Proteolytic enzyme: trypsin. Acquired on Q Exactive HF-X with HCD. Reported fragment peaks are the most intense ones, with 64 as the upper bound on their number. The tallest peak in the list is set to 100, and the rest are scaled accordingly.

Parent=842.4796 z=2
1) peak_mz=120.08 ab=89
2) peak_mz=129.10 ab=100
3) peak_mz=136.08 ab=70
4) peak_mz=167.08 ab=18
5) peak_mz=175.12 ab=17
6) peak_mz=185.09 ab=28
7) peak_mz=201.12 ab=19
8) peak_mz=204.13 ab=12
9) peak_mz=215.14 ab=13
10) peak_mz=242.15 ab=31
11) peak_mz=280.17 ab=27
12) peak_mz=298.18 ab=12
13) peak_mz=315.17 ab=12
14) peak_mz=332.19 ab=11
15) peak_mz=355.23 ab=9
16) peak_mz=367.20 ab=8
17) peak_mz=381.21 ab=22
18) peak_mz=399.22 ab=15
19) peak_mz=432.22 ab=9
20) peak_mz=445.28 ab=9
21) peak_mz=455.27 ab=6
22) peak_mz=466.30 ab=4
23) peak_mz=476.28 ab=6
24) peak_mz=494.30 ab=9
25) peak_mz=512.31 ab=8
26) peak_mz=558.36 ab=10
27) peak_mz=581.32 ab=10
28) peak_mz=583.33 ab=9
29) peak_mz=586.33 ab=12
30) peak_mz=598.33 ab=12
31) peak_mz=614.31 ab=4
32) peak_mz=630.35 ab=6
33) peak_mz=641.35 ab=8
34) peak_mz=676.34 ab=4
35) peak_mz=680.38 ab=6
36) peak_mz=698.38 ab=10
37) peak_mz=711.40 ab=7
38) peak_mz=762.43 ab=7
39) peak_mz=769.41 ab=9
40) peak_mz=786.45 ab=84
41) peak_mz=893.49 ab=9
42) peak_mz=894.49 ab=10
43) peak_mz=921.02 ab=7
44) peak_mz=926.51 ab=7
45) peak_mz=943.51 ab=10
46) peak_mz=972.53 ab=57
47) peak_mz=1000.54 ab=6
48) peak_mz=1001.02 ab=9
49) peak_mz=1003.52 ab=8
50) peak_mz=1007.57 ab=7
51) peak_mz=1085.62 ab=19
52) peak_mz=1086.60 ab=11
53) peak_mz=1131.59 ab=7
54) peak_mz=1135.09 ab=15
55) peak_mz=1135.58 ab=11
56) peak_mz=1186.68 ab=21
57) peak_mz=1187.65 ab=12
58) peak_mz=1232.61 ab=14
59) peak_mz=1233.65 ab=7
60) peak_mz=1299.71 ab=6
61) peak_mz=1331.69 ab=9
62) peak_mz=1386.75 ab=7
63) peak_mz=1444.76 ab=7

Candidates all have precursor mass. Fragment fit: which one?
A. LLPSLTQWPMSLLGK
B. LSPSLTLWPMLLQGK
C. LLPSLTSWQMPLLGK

Answer: B

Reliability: very high
Fragment annotation:
204.13 y_2 +GK
332.19 y_3 +Q
445.28 y_4 +L
558.36 y_5 +L
786.45 y_7 +PM
972.53 y_8 +W
1085.62 y_9 +L
1186.68 y_10 +T
201.12 b_2 +LS
298.18 b_3 +P
129.10 y_1-H2O
315.17 y_3-NH3
280.17 b_3-H2O
367.20 b_4-H2O
355.23 int(LLQ)
399.22 int(PSLT)
455.27 int(PMLL)
512.31 int(PSLTL)
583.33 int(PMLLQ)